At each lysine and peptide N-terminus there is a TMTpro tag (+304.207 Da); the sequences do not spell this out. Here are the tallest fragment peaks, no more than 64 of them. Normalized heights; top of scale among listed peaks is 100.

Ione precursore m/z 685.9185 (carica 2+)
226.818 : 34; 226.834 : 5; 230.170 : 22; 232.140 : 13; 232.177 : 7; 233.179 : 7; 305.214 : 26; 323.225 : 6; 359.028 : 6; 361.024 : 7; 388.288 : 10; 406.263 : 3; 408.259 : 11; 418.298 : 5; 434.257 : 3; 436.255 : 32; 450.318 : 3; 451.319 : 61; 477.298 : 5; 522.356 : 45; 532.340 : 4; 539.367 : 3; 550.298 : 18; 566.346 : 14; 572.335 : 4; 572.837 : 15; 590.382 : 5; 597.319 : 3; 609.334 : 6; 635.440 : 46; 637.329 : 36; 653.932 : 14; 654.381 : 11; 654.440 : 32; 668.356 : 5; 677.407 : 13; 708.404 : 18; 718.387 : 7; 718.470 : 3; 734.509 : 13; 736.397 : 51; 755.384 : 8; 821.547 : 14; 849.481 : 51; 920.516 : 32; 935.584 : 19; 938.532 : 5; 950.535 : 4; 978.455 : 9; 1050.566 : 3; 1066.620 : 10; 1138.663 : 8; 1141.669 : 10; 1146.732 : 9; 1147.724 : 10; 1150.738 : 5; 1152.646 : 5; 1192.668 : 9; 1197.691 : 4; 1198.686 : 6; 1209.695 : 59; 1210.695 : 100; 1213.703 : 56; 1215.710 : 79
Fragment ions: {"451.319": "y1 +K", "522.356": "y2 +A", "635.440": "y3 +L", "734.509": "y4 +V", "821.547": "y5 +S", "935.584": "y6 +N", "436.255": "b1 +M", "550.298": "b2 +N", "637.329": "b3 +S", "736.397": "b4 +V", "849.481": "b5 +L", "920.516": "b6 +A", "718.387": "b4-H2O", "408.259": "a1", "609.334": "a3", "708.404": "a4", "677.407": "parent-NH3 2+", "305.214": "intact tag"}
ID: MNSVLAK - 99%
PTMs: only the fixed ones
Molecular formula: C48[13C]14H109N11[15N]4O16S
Monoisotopic mass: 1369.8249 Da
Error: -1.8 ppm
Protein: Uncharacterized protein (Bd0874, Q6MPI0)
Protein's organism: Bdellovibrio bacteriovorus
Observed mass: 1369.822 Da

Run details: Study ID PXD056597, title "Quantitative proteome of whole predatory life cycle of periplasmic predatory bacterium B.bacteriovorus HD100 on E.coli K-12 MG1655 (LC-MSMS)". This sample is of Bdellovibrio bacteriovorus HD100 origin. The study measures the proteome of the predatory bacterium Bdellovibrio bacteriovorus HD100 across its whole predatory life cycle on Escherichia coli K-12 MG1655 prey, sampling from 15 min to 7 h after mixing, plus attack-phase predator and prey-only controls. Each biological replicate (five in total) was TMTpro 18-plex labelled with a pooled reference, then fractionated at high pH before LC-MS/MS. Sample conditions: strain: HD100 and K-12 MG1655; material: cell pellet; genotype: wild type; medium: Ca/HEPES buffer. Protein digestion was performed with trypsin. MS instrument: Orbitrap Fusion Lumos.